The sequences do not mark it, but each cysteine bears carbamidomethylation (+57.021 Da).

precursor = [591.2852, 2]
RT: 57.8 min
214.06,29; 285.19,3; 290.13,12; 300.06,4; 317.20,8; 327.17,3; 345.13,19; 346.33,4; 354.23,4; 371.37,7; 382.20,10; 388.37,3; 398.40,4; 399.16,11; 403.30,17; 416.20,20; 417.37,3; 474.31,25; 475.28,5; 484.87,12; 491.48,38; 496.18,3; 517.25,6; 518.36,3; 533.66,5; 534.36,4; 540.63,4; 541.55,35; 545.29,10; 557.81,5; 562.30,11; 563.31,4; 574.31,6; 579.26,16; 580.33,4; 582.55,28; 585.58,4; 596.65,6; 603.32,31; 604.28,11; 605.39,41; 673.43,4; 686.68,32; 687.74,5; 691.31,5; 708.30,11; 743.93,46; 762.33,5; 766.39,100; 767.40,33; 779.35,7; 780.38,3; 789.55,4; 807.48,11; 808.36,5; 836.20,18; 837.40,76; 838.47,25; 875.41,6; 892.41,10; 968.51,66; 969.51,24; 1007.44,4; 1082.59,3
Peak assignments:
- 214.06: b2
- 290.13: y2
- 317.20: a3
- 327.17: b3-H2O
- 345.13: b3
- 399.16: b4-NH3
- 403.30: y3
- 416.20: b4
- 417.37: b4 iso1
- 474.31: y4
- 475.28: y4 iso1
- 484.87: y8^2
- 562.30: b5-NH3
- 563.31: b5-NH3 iso1
- 579.26: b5
- 580.33: b5 iso1
- 582.55: parent-H2O^2
- 603.32: y5
- 604.28: y5 iso1
- 691.31: b6-NH3
- 708.30: b6
- 762.33: b7-NH3
- 766.39: y6
- 767.40: y6 iso1
- 779.35: b7
- 780.38: b7 iso1
- 837.40: y7
- 838.47: y7 iso1
- 875.41: b8-NH3
- 892.41: b8
- 968.51: y8
- 969.51: y8 iso1
- 1007.44: b9
- 1082.59: y9
Putative peptide: VNMAYEAIDR (very strong)
Modified residues: none; Chemical formula: C50H80N14O17S; Error: +1.0 ppm; Intensity explained: 66%; Backbone bonds with an ion: 9 of 9; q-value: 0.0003; Protein match: acetate--CoA ligase (HNR31_000583, A0A7W0BWT8); Location: 42-51; Taxon: Thermaerobacillus caldiproteolyticus

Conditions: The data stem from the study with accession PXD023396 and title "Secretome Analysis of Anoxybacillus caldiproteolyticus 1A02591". The sample was prepared from Thermaerobacillus caldiproteolyticus. The sample: strain: 1A02591; material: culture supernatant (secretome); medium: casein medium (0.3% casein, 0.2% yeast extract, artificial seawater, pH 7.5); time: 12 h growth at 55°C; extract: TCA/acetone precipitated proteins, trypsin digest; genome: JAEILW000000000. For digestion, trypsin was used. Mass spectrometer: LTQ Orbitrap Elite. Fragmentation method: CID. Low-resolution MS/MS; allow 0.5 m/z on fragment masses.